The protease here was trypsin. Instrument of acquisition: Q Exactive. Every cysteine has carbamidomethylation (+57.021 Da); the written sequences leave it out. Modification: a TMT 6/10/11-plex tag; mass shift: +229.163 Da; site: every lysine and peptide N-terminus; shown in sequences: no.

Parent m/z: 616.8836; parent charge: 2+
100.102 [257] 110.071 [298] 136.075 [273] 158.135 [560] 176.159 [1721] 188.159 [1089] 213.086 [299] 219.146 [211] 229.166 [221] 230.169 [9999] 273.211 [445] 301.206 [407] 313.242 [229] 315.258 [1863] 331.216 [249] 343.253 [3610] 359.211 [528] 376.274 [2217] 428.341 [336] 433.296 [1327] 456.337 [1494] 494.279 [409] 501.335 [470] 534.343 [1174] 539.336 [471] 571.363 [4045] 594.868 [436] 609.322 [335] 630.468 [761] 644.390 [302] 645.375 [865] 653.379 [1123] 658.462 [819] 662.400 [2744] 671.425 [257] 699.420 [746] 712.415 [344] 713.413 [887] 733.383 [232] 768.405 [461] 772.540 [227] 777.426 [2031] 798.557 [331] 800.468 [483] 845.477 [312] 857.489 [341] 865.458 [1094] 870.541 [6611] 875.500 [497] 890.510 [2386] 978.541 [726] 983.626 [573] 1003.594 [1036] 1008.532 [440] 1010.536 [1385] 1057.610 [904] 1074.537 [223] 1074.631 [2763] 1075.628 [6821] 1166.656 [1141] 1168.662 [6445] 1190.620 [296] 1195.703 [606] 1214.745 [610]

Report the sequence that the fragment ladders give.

Precursor m/z 616.8836, charge 2+, neutral mass 1231.753 Da.

y ladder as read from the C-terminus, with water plus a proton (19.018) as the base:
y1 376.274: +357.256 = K(+229.16)
y2 433.296: +57.022 = G
y3 534.343: +101.047 = T
y4 662.400: +128.057 = Q
y5 777.426: +115.026 = D
y6 890.510: +113.084 = L/I
Last y ion to MH+: 342.25 = L/I with the terminal +229.16

b series (read from the N-terminus; start 1.007, a proton):
b1 343.253: +342.246 = L/I with the terminal +229.16
b2 456.337: +113.084 = L/I
b3 571.363: +115.026 = D
b4 699.420: +128.057 = Q
b5 800.468: +101.048 = T
b6 857.489: +57.021 = G
Subtract the last b ion from the whole peptide (MH+, less water): 357.26 = K(+229.16)

The matching peptide is LLDQTGK; 1231.754 Da is its calculated mass. The masses do not tell L from I, so that choice is not read from the ladders.

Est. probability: 99%
Assigned peaks:
| m/z | ion |
|---|---|
| 230.169 | whole tag |
| 315.258 | a1 |
| 343.253 | b1 |
| 376.274 | y1 |
| 428.341 | a2 |
| 433.296 | y2 |
| 456.337 | b2 |
| 534.343 | y3 |
| 571.363 | b3 |
| 644.390 | y4-H2O |
| 645.375 | y4-NH3 |
| 662.400 | y4 |
| 671.425 | a4 |
| 699.420 | b4 |
| 777.426 | y5 |
| 800.468 | b5 |
| 857.489 | b6 |
| 890.510 | y6 |